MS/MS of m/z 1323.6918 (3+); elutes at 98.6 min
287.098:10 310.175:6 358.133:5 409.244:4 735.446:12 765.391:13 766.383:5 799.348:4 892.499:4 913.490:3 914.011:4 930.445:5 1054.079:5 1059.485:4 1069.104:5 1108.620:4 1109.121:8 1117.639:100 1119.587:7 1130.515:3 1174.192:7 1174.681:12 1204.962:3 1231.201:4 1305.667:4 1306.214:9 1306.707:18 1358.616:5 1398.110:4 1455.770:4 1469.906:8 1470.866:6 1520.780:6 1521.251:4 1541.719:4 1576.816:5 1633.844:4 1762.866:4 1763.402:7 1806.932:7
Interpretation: DGNASGTTLLEALDC[+47.9847]ILPPTRPTDKPLRLPLQDVYK (tentative)
Neutral mass: 3968.054 Da
Interpreted peaks:
287.10	b3
310.18	y2
358.13	b4
409.24	y3
735.45	y12^2
799.35	b9-18
930.45	b10
1059.49	b11
1069.10	y18^2
1108.62	y19-18^2
1109.12	y19-17^2
1117.64	y19^2
1130.52	b12
1174.19	y20^2
1306.21	y22^2
1306.71	y22^2 iso1
1455.77	y25^2
1469.91	y12

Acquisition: The origin of the sample is Homo sapiens. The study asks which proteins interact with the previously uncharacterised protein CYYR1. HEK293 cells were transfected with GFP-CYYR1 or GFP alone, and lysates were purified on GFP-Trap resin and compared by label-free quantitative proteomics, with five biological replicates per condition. Recorded for this sample: strain: HEK293; material: cell lysate; extract: GFP-Trap affinity pull-down. Digest: trypsin. Setup: Q Exactive HF-X, HCD.